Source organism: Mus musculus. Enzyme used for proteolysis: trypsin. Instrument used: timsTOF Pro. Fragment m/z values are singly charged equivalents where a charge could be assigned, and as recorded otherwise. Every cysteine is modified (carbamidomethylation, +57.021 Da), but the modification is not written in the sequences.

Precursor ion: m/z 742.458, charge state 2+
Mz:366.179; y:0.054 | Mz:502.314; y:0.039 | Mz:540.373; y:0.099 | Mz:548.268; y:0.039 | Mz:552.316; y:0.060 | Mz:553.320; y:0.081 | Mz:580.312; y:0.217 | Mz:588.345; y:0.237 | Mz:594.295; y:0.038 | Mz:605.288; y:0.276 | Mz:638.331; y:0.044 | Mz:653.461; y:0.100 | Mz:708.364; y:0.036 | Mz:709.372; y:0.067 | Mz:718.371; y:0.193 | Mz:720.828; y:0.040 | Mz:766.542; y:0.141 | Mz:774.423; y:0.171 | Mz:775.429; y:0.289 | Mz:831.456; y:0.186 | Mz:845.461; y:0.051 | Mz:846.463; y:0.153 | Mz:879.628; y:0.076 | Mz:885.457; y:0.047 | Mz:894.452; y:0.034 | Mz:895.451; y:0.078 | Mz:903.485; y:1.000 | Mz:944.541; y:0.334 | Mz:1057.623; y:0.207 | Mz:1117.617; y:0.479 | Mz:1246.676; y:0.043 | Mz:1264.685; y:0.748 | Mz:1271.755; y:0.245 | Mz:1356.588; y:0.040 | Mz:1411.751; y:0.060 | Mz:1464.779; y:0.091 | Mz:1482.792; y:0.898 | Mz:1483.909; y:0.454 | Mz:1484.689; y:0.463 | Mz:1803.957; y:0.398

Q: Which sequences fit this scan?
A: LVK[hydroxyisobutyryl]ILLLGAGESGK
Reliability: 90%
Not ruled out: nothing close

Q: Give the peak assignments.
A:
1483.909  prec
944.541  y_10
605.288  y_7
1271.755  y_12
1057.623  y_11
718.371  y_8
831.456  y_9
766.542  b_6
653.461  b_5
540.373  b_4
879.628  b_7
548.268  y_6

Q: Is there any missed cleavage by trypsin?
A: Missed sites: 0.

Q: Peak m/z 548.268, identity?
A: Peak at m/z 548.268, assigned y_6: the last 6 residues (AGESGK), charge 1+.

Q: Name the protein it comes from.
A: Guanine nucleotide-binding protein subunit alpha-12 (Gna12, P27600), residues 55 to 68; number of other genes with the same peptide: 1.